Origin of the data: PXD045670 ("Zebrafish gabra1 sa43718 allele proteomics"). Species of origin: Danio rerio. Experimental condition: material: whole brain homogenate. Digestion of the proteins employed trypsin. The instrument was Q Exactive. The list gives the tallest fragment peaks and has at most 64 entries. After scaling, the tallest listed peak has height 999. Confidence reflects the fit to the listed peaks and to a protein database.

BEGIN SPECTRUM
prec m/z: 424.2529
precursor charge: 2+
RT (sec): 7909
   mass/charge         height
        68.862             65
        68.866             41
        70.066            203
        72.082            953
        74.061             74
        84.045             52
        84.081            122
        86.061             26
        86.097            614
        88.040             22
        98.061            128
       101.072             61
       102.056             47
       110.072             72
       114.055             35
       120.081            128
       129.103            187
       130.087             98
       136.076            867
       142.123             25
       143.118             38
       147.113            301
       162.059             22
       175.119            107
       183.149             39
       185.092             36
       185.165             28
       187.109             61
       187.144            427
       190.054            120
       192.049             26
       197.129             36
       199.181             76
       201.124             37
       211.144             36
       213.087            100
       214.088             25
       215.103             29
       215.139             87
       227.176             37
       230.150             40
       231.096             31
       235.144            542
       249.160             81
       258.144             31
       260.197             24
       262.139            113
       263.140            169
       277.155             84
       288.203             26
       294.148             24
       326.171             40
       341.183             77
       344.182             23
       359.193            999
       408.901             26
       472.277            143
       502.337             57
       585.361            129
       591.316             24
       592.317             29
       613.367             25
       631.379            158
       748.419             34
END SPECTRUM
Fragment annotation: {"70.066": "imm P", "72.082": "imm V", "84.081": "imm K-NH3", "86.097": "imm L/I", "88.040": "imm D", "129.103": "y1-H2O", "130.087": "y1-NH3", "136.076": "imm Y", "147.113": "y1", "183.149": "internal LP-CO", "185.092": "internal PD-CO", "199.181": "internal LL-CO", "211.144": "internal LP", "213.087": "internal PD", "214.088": "internal PD M+1", "227.176": "internal LL", "235.144": "a2", "249.160": "internal YL-CO", "262.139": "y2", "263.140": "b2", "277.155": "internal YL", "326.171": "internal LPD", "341.183": "y3-H2O", "359.193": "y3", "472.277": "y4", "585.361": "y5", "748.419": "y6"}
Match: VYLLPDK
Chance of being right: 0.90
Error: +7.2 ppm
Matched intensity: 73%
Bonds covered: 6 of 6
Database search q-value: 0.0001